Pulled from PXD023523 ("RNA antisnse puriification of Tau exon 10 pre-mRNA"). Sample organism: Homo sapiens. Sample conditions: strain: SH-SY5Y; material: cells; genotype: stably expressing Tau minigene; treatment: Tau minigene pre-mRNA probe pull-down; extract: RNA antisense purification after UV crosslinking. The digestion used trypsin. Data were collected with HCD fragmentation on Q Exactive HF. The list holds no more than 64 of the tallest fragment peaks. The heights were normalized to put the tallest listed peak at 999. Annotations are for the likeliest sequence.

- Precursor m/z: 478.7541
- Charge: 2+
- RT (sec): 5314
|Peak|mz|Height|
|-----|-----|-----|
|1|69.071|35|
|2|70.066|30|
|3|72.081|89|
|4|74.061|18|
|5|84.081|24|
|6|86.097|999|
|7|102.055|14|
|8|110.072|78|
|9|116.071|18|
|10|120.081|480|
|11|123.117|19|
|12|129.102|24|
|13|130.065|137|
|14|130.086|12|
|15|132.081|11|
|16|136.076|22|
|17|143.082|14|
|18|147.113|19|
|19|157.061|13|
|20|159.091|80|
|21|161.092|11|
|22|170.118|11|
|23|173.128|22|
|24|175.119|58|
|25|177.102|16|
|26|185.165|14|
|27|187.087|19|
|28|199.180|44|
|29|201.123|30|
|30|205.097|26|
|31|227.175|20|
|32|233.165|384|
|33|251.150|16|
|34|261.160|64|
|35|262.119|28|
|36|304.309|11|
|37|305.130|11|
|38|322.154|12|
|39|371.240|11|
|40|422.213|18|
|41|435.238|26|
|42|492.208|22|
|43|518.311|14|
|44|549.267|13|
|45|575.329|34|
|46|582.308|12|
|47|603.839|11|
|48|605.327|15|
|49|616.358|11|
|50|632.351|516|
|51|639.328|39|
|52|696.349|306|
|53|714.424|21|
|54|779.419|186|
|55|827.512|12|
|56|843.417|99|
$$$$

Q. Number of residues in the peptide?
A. Residues: 8.

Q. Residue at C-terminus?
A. R, arginine.

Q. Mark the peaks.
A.
175.119	y1
322.154	y2
435.238	y3
582.308	y4
639.328	y5
696.349	y6
843.417	y7
422.213	y7++
261.160	b2
305.130	y2-NH3
371.240	y3-CH4SO
518.311	y4-CH4SO
575.329	y5-CH4SO
632.351	y6-CH4SO
779.419	y7-CH4SO
233.165	a2
177.102	FG-CO internal
205.097	FG internal
262.119	FGG internal
86.097	immonium L/I
120.081	immonium F

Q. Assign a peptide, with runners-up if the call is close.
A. IFGGFLM[+15.9949]R
Est. probability: 99%